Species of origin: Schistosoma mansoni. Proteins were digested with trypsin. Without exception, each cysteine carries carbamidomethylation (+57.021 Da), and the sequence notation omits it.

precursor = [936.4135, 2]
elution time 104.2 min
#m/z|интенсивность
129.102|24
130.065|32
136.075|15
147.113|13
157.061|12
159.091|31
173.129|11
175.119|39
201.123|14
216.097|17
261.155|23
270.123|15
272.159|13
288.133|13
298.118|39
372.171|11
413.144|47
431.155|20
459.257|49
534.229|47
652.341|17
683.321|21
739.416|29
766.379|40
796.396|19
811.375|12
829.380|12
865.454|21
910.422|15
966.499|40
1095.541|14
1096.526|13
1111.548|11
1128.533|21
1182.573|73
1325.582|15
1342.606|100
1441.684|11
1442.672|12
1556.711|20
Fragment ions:
175.119	y1
652.341	y5
766.379	y6
865.454	y7
966.499	y8
1095.541	y9
1182.573	y10
1342.606	y11
1441.684	y12
1556.711	y13
431.155	b3
1325.582	y11-NH3
298.118	b2-H2O
413.144	b3-H2O
288.133	a2
173.129	internal-TV-CO
201.123	internal-TV
216.097	internal-NT
136.075	immonium Y
159.091	immonium W
Peptide: EWDVCSETVNTNYVR
Probability: 0.99
Modified residues: only the fixed ones | Chemical formula: C79H118N22O29S | Cleavages seen: 10 of 14 | Taxon: Schistosoma mansoni | Neutral mass: 1870.812 Da | Residues whose order the peaks leave open: E1-W2, T11-V14